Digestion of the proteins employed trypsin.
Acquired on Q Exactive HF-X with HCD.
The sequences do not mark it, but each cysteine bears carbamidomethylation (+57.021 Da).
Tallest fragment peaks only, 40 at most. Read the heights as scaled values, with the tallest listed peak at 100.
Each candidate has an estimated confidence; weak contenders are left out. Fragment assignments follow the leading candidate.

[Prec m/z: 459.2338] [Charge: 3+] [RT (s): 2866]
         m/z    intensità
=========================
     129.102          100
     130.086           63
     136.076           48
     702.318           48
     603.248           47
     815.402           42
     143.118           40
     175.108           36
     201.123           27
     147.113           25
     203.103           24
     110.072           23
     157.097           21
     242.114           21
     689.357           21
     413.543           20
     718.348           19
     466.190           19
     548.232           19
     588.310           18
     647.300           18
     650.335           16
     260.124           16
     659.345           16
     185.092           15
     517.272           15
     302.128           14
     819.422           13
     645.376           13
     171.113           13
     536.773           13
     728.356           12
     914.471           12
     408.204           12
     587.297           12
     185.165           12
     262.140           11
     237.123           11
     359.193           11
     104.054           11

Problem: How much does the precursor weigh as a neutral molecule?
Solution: Result 1374.680 Da; calc: (m/z − 1.00728) × 3.

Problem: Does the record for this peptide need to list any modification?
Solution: No reportable modification.

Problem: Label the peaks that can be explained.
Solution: 104.05 = M immonium, 110.07 = H immonium, 175.11 = a2, 185.09 = b2-H2O, 203.10 = b2, 242.11 = int. TSA-H2O, 260.12 = int. TSA, 302.13 = y4^2, 359.19 = int. TSAV, 408.20 = y6^2, 466.19 = y3, 536.77 = y9^2, 587.30 = y10^2, 603.25 = y4, 702.32 = y5, 815.40 = y6, 914.47 = y7

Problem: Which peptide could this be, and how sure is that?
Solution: TTTSAVIVHCMR
P(correct): 0.99
Competing matches: none close
Probably mixed in: RMMEVAAADVQR/3 at m/z 459.57, with 517.27 = y4, 548.23 = b4, 588.31 = y5, 647.30 = b5, 659.35 = y6